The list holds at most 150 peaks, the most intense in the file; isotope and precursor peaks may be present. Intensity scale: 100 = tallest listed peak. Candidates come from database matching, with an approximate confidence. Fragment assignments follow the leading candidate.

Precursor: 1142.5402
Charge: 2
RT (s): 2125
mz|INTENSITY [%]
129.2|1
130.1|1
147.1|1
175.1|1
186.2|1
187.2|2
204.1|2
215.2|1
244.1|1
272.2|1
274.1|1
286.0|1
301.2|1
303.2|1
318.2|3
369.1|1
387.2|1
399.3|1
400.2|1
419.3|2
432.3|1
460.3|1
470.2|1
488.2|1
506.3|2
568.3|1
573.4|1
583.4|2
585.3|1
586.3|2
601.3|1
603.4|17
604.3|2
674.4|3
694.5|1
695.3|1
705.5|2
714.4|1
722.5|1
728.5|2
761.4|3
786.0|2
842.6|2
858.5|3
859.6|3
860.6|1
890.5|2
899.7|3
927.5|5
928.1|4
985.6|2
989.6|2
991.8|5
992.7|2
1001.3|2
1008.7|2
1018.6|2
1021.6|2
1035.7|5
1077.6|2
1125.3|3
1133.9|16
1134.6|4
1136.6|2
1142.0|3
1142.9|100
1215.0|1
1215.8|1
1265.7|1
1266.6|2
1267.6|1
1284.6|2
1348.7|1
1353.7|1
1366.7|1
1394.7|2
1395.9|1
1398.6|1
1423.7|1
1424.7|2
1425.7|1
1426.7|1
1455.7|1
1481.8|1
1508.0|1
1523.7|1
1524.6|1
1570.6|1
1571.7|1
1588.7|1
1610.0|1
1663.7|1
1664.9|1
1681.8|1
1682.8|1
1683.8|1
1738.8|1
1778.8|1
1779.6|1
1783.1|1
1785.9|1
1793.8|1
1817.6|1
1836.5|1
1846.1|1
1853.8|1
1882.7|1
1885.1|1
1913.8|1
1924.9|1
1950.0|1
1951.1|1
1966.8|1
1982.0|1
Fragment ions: y6+ at 603.4, prec-H2O++ at 1133.9, y18++ at 927.5, y20++ at 1035.7, a9+ at 858.5, y7+ at 674.4, y8+ at 761.4, y3+ at 318.2, y6-NH3+ at 586.3, b12+ at 1266.6, y4+ at 419.3, y9+ at 890.5, y16++ at 842.6, y12+ at 1284.6, b6-H2O+ at 583.4, y5+ at 506.3, y6+ iso1 at 604.3, y14++ at 728.5, y15++ at 786.0, y10+ at 1018.6, b13+ at 1394.7, y2+ at 204.1, b5-H2O+ at 470.2, y6-H2O+ at 585.3, b7+ at 714.4, b6+ at 601.3, a6+ at 573.4, b2+ at 215.2, y14+ at 1455.7, y1-H2O+ at 129.2, y13+ at 1398.6, b13+ iso1 at 1395.9, y3-NH3+ at 301.2, b16+ at 1681.8, a13+ at 1366.7, a5+ at 460.3, b14+ at 1523.7, b16+ iso1 at 1682.8, y1+ at 147.1, y2-H2O+ at 186.2, b16-H2O+ at 1663.7, b14+ iso1 at 1524.6
Best candidate: TLTDGLLDGNHEQESAPSTNGK, probability 99%
Modified residues: none
Elemental formula: C93H150N28O39
Calculated monoisotopic mass: 2283.0615 Da
Precursor mass error: +1.9 ppm
Cleavages seen: 17 of 21
Organism: Mus musculus
Residues whose order the peaks leave open: T1-L2, T3-D4, G5-L6, H11-E12

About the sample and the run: The sample is from Mus musculus. The sample: strain: TX1072 female embryonic stem cell line or derived clone; material: embryonic stem cell nuclear extract; extract: anti-FLAG immunoprecipitation, on-bead digest. The protease here was trypsin. These are HCD spectra acquired on Orbitrap Fusion. Fragment m/z values are accurate only to about 0.5.